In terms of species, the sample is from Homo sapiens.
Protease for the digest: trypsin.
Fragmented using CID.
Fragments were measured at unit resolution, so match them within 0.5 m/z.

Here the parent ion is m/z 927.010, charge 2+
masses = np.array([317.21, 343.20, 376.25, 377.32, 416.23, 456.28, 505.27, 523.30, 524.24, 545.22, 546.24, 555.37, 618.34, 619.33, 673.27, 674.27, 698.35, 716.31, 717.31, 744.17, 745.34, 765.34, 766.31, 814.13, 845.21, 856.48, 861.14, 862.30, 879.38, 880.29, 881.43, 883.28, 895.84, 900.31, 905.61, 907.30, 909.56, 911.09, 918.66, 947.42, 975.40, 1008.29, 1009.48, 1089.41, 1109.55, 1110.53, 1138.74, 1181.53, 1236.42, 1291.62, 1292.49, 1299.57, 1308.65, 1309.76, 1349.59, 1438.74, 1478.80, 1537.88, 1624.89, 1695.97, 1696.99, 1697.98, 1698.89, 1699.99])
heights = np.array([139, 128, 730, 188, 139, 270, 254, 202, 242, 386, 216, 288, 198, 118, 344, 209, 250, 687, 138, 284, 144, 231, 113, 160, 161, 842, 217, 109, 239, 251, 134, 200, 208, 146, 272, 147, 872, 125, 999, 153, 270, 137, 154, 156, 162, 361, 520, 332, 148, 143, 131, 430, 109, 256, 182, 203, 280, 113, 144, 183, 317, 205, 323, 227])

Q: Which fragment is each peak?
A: y1 +K[+229.1629] = 376.25, y2 +E = 505.27, y3 +L = 618.34, y4 +F = 765.34, y5 +N = 879.38, y7 +TE = 1109.55, y7++ = 555.37, y9 +QA = 1308.65, b1 +[+229.1629]-S = 317.21, b2 +V = 416.23, b3 +E = 545.22, b4 +Q = 673.27, y9-NH3 = 1291.62, a5 = 716.31, y1 isotope = 377.32, y4 isotope = 766.31, y9-NH3 isotope = 1292.49

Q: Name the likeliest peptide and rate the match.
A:
1) [+229.1629]-SVEQATENFLEK[+229.1629] (99%)

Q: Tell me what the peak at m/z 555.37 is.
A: m/z 555.37 is labelled y7++, which refers to the last 7 residues (TENFLEK), charge 2+.

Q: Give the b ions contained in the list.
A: b1, b2, b3 and b4.